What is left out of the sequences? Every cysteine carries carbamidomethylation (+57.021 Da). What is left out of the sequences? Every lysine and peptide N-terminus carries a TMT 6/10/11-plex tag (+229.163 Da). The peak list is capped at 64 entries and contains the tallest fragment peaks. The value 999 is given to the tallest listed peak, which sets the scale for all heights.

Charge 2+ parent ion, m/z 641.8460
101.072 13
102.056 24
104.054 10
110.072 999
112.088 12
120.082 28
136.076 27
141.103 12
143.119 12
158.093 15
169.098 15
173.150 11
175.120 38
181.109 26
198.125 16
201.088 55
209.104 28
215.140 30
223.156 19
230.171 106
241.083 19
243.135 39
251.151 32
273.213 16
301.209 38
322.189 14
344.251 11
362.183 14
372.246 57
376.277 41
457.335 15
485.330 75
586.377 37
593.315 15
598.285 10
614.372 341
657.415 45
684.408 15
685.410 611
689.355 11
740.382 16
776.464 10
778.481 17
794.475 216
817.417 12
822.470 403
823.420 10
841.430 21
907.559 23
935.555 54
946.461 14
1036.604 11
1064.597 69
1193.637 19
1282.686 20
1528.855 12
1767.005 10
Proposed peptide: AALEAHLEEA
Probability: 99%
Mods: only the fixed ones; Elemental formula: C53[13C]4H92N13[15N]O19; Theoretical neutral mass: 1281.6768 Da; Mass error: +0.5 ppm; Explained intensity: 89%; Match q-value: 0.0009; Protein: H-NS histone family protein (PHG180, Q7WXF4); Protein positions: 12-21; Species: Cupriavidus necator; Peptide ends: one end was not made by the enzyme
Peak assignments: [(598.285, "y5"), (301.209, "b1"), (372.246, "b2"), (485.330, "b3"), (614.372, "b4"), (685.410, "b5"), (822.470, "b6"), (935.555, "b7"), (1064.597, "b8"), (1193.637, "b9"), (201.088, "y2-H2O"), (273.213, "a1"), (344.251, "a2"), (457.335, "a3"), (586.377, "a4"), (657.415, "a5"), (794.475, "a6"), (907.559, "a7"), (1036.604, "a8"), (1282.686, "p"), (181.109, "int(AH-CO)"), (209.104, "int(AH)"), (215.140, "int(LE-CO)"), (223.156, "int(HL-CO)"), (243.135, "int(LE)"), (251.151, "int(HL)"), (322.189, "int(AHL)"), (102.056, "imm E"), (110.072, "imm H"), (230.171, "intact tag")]

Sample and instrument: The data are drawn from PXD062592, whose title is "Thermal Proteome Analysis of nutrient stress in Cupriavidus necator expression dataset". This sample is of Cupriavidus necator H16 origin. Conditions of this sample: strain: H16; material: cells. Peptides were produced with trypsin as the protease. The instrument in this experiment was Q Exactive. Fragments with a clear isotope pattern were recalculated as singly charged ions.